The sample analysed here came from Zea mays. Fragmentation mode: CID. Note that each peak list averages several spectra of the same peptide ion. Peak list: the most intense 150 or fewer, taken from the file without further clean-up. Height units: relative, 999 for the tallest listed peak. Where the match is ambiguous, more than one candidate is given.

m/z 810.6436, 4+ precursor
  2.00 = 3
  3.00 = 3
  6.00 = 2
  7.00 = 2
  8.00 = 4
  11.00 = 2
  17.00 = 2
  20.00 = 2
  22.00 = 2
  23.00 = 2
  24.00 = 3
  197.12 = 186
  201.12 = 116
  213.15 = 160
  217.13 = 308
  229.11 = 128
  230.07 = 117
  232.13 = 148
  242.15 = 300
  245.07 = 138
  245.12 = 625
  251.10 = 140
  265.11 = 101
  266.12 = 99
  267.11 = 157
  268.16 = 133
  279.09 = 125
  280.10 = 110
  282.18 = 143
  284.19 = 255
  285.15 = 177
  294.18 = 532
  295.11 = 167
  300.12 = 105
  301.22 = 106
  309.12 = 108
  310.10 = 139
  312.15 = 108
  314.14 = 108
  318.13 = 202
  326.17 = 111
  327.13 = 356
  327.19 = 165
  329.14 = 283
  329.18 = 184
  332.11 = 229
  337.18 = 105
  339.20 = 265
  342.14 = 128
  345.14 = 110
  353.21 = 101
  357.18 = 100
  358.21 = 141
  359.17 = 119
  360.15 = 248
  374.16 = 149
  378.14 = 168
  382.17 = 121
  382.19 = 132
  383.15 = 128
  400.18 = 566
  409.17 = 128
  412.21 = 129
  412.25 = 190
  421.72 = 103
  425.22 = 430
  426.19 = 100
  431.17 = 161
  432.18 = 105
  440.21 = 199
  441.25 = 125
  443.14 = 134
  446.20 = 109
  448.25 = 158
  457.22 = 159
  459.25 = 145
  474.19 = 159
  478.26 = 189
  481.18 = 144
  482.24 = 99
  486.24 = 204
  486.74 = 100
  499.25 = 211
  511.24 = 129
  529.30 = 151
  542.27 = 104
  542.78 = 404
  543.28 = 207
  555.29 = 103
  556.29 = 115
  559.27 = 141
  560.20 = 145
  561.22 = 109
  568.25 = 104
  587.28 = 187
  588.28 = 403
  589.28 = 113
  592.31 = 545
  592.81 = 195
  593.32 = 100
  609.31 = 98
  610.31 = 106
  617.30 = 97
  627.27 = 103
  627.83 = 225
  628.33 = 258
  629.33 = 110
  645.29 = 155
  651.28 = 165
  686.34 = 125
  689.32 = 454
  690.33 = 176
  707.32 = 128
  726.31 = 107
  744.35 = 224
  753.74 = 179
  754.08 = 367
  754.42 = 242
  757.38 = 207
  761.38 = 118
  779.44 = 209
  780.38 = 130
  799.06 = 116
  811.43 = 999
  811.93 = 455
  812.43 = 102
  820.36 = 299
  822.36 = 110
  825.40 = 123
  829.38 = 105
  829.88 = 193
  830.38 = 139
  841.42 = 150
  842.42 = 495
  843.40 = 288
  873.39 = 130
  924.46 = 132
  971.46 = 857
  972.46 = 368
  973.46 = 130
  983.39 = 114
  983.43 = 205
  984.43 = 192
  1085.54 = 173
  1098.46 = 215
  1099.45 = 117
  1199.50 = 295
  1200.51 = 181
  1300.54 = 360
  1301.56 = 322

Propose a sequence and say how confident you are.
1. VALQSEDVELVAVNDPFITTDYMTYMFK, 99%

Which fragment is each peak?
971.46  b9
400.18  AVND internal
294.18  y2
842.42  b8
689.32  y5
425.22  y3
588.28  y4
972.46  b9+i
1300.54  y10
327.13  NDP internal
1301.56  y10+i
820.36  y6
1199.50  y9
329.14  VND internal
628.33  b6
284.19  b3
360.15  DPF internal
332.11  SED internal
1098.46  y8
983.43  y7
318.13  TTD internal
829.88  y13^2+i
984.43  y7+i
412.25  b4
329.18  LQS internal
1200.51  y9+i
285.15  AVN internal
690.33  y5+i
431.17  SEDV internal
474.19  NDPF internal
457.22  DVEL internal
459.25  PFIT internal
481.18  TTDY internal
358.21  PFI internal
830.38  y13^2+2i
973.46  b9+2i
707.32  y11^2
825.40  b8-NH3
1099.45  y8+i
589.28  y4+i
345.14  QSE internal
629.33  b6+i
726.31  b7-NH3
610.31  b6-H2O
300.12  TTD-H2O internal
829.38  y13^2
426.19  VNDP internal

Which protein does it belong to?
Glyceraldehyde-3-phosphate dehydrogenase 1, cytosolic (GAPC1, P08735), residues 21 to 48; number of other genes with the same peptide: 1.

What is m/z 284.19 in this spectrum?
That's b3 at m/z 284.19, in other words the first 3 residues (VAL), charge 1+.